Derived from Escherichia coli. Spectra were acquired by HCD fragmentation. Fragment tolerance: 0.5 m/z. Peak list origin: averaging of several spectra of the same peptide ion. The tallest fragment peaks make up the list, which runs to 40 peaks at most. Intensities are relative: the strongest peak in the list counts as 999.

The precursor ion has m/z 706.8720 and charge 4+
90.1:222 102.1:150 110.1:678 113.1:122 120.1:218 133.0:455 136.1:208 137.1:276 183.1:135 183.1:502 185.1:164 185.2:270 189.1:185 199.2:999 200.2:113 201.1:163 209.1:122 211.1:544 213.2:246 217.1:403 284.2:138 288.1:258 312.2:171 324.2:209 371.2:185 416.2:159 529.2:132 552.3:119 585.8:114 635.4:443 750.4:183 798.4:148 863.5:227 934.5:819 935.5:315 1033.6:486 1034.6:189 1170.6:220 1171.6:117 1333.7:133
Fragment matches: immonium H at 110.1, immonium Y at 136.1, b3 2+ at 199.2, b2 at 284.2, b6 2+ at 371.2, y17-H2O 2+ at 1033.6
Assignment: (+57.02)-LLLS(+57.02)EAC(+57.02)PLILDYHVALDNAR(+57.02)EK
Confidence: 55%
Could also be: none in contention